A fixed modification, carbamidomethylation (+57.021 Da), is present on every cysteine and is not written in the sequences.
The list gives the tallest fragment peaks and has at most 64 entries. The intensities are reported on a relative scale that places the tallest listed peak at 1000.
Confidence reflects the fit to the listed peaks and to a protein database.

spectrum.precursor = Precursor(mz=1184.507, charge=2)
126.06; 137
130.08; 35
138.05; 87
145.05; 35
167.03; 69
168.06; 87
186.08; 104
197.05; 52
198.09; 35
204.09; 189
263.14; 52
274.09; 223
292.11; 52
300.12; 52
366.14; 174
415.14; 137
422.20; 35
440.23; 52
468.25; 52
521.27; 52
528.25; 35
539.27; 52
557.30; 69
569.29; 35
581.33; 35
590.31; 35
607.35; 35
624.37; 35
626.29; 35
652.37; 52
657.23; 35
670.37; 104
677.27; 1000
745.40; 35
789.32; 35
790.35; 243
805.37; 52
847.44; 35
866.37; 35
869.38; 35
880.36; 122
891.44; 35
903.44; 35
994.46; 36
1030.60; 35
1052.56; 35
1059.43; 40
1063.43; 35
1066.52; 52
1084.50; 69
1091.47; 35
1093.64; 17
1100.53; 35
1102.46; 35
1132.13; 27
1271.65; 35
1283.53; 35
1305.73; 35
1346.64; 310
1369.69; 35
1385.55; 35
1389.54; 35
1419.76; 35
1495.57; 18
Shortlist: not identified
Measured neutral mass: 2366.999 Da

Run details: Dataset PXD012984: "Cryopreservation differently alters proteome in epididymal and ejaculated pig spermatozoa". Sample species: Sus scrofa domesticus. Conditions of this sample: material: spermatozoa. The proteins were cleaved with trypsin. Instrument | TripleTOF 5600.